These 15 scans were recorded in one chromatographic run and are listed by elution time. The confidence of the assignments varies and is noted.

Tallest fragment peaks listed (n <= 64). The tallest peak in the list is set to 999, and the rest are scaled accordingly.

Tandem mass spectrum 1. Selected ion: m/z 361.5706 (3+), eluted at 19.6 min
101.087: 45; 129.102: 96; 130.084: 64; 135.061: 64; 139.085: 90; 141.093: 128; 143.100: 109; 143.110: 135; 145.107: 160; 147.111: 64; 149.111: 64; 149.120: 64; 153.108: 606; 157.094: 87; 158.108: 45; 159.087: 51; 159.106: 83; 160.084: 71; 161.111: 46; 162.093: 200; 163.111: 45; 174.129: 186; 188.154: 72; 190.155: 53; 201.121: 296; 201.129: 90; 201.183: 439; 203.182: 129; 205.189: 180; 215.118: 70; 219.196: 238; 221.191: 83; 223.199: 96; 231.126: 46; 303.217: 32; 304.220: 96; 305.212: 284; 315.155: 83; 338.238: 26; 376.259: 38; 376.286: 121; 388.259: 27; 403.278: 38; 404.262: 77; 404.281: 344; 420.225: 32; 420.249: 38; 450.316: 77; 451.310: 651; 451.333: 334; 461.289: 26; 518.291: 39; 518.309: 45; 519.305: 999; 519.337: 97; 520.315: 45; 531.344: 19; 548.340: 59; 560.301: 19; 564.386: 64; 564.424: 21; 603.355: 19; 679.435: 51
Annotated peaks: -
Potential peptides: none found

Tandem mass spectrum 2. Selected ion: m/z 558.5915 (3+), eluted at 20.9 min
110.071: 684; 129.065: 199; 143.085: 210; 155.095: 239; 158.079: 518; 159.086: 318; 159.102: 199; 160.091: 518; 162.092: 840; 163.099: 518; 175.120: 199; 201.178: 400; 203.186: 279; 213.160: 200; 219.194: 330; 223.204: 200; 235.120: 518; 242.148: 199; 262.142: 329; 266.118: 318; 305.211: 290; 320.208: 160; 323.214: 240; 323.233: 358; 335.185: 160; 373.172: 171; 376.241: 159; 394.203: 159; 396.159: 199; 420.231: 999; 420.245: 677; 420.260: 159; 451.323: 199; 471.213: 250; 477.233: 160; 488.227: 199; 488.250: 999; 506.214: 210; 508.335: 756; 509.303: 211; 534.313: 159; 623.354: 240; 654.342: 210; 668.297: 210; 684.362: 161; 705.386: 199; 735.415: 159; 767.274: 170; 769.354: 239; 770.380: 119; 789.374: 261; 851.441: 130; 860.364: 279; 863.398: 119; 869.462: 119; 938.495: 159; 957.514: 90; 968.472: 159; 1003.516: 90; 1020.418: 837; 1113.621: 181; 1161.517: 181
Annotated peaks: -
Potential peptides: no confident match

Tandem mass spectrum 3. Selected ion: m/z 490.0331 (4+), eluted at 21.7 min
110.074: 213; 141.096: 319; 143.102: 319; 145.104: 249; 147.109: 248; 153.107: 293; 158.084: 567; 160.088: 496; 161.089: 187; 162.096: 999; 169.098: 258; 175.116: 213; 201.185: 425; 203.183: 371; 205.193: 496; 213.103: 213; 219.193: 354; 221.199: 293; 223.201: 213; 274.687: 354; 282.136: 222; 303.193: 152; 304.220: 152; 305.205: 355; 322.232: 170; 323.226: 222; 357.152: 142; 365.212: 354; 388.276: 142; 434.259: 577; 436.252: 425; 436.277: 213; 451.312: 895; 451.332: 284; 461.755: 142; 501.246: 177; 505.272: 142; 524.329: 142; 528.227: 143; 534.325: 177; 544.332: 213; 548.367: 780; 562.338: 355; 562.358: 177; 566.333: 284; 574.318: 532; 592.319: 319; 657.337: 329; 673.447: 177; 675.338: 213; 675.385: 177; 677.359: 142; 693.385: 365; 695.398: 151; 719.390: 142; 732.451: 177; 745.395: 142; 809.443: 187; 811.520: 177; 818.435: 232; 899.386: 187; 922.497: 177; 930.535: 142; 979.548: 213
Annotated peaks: 274.69: y2++, 434.26: b1, 436.25: int PPAVA, 451.31: y1, 548.37: y2, 574.32: b3-H2O, 592.32: b3, 732.45: y4
Potential peptides:
  [iTRAQ8plex]-EASTPPAVAPPSPK[iTRAQ8plex], probability 70%

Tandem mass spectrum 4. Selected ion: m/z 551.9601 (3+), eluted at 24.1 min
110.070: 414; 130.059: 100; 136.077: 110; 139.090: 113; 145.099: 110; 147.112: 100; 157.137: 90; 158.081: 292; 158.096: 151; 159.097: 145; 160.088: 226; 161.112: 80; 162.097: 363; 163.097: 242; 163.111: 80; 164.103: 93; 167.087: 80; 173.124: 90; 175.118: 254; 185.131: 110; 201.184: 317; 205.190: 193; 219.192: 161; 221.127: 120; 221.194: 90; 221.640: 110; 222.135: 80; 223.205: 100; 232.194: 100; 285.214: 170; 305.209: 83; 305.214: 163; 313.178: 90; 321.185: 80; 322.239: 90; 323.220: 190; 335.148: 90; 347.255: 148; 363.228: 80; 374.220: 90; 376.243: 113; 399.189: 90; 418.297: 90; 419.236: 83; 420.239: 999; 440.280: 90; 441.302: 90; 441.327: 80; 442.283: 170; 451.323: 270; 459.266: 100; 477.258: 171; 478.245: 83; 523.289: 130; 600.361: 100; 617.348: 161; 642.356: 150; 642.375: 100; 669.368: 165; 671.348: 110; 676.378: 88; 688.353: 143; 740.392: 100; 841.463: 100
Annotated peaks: -
Potential peptides: no reliable match

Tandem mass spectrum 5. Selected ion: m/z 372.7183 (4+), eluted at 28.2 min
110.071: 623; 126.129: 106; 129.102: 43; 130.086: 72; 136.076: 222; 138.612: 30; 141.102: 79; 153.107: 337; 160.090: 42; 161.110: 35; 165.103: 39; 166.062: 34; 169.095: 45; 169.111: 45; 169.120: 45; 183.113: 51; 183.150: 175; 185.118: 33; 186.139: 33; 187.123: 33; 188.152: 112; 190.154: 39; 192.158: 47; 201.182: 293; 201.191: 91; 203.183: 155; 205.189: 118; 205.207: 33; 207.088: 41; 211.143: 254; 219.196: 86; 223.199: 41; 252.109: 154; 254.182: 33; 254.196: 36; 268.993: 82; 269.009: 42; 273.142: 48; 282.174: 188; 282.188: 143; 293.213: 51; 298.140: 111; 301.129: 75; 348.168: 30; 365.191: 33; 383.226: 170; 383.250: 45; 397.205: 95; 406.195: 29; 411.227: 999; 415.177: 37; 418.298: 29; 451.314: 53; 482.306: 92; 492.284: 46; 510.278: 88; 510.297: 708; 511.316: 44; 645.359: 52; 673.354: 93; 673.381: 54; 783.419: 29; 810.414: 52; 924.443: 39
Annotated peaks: -
Potential peptides: none found

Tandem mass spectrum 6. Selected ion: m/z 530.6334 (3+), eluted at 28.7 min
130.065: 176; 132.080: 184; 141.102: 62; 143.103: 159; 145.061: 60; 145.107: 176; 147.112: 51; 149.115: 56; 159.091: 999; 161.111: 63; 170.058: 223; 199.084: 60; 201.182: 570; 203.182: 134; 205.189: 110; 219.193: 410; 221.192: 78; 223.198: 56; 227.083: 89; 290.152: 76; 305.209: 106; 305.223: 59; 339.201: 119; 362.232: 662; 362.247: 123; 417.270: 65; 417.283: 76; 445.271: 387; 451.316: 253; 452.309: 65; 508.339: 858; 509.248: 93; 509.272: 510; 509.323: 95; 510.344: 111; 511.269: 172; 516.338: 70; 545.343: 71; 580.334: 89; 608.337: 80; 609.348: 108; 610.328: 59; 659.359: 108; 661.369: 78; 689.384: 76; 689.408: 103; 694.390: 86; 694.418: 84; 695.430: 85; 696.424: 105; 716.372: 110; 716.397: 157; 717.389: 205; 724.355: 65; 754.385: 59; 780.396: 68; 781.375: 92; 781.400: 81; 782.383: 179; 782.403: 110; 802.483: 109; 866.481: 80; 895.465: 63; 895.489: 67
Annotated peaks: -
Potential peptides: unknown

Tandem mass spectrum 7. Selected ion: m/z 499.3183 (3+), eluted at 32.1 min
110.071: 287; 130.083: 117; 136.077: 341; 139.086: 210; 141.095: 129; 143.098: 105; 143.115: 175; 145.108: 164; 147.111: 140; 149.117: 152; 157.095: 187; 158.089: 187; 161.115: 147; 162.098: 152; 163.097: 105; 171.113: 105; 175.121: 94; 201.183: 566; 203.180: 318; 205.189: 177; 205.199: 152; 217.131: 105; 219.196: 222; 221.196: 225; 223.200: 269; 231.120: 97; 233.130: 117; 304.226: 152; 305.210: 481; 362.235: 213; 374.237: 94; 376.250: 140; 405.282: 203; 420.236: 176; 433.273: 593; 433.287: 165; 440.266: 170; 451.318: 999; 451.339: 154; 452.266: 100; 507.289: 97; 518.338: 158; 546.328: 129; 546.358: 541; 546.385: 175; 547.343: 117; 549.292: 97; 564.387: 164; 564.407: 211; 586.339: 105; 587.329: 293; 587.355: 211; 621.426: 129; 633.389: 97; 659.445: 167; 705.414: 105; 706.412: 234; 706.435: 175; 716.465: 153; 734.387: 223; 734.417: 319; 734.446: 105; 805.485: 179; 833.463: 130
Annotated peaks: 362.24: b1, 405.28: a2, 433.27: b2, 451.32: y1, 546.36: b3, 564.41: y2, 621.43: y3, 659.45: b4, 716.47: b5
Potential peptides:
  [iTRAQ8plex]-GALLGASGLK[iTRAQ8plex] via the M+1 peak, probability 90%
Stretches of unproven order: A6-S7

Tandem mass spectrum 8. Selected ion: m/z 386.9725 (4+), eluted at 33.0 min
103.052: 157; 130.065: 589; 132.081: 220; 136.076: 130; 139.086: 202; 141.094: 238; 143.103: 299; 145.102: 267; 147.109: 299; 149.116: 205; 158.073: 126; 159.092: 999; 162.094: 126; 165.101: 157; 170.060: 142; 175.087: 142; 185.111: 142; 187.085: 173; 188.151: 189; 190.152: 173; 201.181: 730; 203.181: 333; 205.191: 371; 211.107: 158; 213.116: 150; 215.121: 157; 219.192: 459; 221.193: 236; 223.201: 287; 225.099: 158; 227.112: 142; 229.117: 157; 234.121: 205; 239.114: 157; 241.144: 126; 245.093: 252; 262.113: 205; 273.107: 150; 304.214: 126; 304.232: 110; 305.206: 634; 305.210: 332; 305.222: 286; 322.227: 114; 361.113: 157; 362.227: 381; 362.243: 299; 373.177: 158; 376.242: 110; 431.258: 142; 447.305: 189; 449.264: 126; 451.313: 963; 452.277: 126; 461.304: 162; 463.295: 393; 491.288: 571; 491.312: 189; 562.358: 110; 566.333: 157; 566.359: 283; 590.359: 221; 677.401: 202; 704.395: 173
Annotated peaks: 159.09: imm. W, 451.31: y1, 463.30: a1, 491.29: b1, 562.36: a2, 590.36: b2, 704.40: b3
Potential peptides:
  [iTRAQ8plex]-WVNFQDK[iTRAQ8plex], probability 40%

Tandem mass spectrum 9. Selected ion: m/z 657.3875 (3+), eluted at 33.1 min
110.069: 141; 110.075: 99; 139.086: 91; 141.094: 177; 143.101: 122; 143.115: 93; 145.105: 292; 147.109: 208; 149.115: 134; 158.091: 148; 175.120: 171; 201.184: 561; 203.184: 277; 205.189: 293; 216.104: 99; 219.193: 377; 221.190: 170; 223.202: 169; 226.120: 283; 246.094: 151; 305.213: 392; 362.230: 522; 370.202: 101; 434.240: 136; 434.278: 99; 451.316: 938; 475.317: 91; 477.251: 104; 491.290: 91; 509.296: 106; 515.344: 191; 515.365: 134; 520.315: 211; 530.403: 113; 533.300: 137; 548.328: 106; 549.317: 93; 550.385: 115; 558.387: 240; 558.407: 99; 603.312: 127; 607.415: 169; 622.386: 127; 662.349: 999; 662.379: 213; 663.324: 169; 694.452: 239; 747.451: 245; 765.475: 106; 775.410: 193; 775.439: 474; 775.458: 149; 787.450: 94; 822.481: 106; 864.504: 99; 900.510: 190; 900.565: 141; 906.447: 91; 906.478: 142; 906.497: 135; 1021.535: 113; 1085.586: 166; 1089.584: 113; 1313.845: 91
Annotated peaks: 110.07: imm. H, 305.21: whole tag, 362.23: b1, 451.32: y1, 475.32: b2, 607.42: y2, 622.39: b3, 906.50: b5
Potential peptides:
  [iTRAQ8plex]-GLFHFQESLRK[iTRAQ8plex], probability 60%

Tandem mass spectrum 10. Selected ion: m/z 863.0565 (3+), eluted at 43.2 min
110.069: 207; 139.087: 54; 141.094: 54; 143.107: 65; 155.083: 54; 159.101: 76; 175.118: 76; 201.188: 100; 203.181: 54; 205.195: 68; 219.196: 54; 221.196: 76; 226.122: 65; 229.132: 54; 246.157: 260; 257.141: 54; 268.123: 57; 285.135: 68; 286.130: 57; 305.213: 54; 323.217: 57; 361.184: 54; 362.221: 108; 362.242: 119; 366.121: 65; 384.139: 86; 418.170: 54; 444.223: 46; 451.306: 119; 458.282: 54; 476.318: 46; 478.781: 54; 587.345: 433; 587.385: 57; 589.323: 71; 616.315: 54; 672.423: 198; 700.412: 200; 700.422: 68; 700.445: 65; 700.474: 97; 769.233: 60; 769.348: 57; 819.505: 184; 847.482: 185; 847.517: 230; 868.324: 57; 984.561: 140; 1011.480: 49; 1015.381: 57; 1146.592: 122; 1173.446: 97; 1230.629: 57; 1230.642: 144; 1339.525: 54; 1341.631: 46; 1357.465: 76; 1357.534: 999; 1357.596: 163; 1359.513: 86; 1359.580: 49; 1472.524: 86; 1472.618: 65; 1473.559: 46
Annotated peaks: -
Potential peptides: unassigned

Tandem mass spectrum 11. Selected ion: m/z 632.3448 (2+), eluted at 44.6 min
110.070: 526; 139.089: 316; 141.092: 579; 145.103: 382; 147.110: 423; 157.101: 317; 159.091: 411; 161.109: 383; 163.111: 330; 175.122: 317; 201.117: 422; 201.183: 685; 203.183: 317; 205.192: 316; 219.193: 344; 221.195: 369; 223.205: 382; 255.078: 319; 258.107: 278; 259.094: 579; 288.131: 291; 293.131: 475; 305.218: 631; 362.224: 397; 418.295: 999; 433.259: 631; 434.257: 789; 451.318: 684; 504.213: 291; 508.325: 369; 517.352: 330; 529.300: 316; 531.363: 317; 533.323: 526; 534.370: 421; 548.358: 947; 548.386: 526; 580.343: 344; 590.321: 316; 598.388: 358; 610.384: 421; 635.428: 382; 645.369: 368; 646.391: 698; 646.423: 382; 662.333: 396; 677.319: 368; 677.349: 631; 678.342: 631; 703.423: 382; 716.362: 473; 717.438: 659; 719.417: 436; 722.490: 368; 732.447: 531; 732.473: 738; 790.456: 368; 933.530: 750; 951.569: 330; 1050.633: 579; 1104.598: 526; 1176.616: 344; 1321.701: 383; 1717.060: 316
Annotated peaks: -
Potential peptides: no peptide assigned

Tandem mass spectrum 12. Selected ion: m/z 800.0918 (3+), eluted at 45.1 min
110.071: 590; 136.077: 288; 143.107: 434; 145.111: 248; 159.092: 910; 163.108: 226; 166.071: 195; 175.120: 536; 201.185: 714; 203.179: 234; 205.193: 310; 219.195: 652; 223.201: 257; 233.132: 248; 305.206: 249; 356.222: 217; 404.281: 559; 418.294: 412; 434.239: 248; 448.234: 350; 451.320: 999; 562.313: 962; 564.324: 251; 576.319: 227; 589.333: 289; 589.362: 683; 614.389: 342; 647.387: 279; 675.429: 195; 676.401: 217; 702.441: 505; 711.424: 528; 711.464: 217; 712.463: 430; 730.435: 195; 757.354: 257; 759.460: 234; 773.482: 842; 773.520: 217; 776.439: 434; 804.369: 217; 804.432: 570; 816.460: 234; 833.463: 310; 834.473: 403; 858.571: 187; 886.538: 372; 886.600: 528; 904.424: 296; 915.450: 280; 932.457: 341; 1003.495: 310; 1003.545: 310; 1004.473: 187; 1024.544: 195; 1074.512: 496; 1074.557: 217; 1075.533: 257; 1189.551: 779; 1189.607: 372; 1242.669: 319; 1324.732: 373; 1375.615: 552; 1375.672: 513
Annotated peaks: 110.07: imm. H, 159.09: imm. W, 175.12: y1, 404.28: b1, 448.23: y3, 589.36: b3, 702.44: b4, 773.48: b5, 915.45: y8-NH3, 932.46: y8, 1003.50: y9, 1074.51: y10, 1189.55: y11, 1324.73: b9, 1375.62: y12
Potential peptides:
  [iTRAQ8plex]-VGQLALHWDAAQGAVESWR, probability 98%
Precursor error: +1.6 ppm
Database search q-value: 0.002
Protein: Spectrin repeat containing nuclear envelope protein 2 (SYNE2, A0ABI7ZTI8)
Protein positions: 6659-6677
Stretches of unproven order: G2-Q3, L6-H7, Q12-E16, S17-W18

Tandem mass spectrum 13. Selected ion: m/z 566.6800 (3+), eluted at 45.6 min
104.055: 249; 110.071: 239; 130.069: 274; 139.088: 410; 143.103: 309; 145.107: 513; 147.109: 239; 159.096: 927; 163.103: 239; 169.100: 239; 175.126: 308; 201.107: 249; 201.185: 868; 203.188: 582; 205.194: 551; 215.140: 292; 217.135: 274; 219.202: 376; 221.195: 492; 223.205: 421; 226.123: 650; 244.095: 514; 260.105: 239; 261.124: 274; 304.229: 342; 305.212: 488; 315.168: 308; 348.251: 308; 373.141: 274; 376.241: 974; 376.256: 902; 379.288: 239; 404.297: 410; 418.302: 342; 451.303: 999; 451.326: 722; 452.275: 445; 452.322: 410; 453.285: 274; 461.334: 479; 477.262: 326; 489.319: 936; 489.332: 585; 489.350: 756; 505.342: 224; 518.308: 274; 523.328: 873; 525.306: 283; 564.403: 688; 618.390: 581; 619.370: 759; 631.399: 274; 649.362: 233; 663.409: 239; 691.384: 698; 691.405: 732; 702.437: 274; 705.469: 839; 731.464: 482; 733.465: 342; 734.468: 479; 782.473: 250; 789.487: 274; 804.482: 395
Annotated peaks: -
Potential peptides: none found

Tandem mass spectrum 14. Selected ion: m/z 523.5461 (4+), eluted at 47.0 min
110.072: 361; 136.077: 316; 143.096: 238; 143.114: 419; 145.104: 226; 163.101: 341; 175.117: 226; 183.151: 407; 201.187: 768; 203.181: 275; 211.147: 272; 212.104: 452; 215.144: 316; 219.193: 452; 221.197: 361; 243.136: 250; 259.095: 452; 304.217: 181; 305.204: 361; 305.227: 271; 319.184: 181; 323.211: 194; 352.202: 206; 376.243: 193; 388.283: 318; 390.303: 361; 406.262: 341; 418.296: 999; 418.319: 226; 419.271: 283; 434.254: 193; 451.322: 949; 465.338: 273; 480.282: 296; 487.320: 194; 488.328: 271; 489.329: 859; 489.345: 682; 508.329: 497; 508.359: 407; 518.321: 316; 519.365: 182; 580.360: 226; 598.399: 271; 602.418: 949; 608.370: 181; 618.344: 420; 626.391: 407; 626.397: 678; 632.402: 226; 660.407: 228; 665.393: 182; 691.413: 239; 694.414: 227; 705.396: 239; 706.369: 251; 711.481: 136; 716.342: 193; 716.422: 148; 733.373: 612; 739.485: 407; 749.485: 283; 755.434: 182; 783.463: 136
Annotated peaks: -
Potential peptides: not identified

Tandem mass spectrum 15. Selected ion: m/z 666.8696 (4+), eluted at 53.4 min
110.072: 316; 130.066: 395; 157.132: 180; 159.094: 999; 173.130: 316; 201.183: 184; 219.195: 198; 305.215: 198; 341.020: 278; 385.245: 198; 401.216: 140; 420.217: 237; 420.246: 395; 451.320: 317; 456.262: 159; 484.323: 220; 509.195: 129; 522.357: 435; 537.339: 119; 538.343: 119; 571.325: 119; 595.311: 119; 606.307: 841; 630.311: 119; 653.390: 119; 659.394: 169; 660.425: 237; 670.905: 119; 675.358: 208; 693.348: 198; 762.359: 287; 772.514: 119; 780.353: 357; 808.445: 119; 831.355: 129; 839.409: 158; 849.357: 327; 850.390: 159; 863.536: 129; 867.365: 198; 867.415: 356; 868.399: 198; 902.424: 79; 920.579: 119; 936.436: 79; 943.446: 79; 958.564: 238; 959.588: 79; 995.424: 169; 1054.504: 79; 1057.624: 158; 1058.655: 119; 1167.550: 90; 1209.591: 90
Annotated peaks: 110.07: imm. H, 159.09: imm. W, 305.22: whole tag, 385.25: int ATVL, 420.25: b1, 451.32: y1, 456.26: int AVVW, 522.36: y2, 606.31: b3, 693.35: b4, 762.36: b5-H2O, 780.35: b5, 839.41: a6, 867.42: b6, 958.56: y5
Potential peptides:
  [iTRAQ8plex]-DADSSSWATVLAVVWLHAK[iTRAQ8plex], probability 90%
Precursor error: -1.5 ppm
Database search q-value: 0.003
Protein: von Willebrand factor A domain containing 5A (VWA5A, A0ABI7Z450)
Protein positions: 723-741
Stretches of unproven order: A2-D3, W7-V14, W15-H17

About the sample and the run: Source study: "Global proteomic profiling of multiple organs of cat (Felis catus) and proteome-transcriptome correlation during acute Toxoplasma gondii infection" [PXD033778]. The biological source of the sample is Felis catus. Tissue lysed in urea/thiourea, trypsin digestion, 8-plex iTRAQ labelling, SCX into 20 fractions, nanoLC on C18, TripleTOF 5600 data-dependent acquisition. Experimental condition: time: 7 days post-infection. The enzyme used for digestion was trypsin. The experiment used TripleTOF 5600 as its mass spectrometer.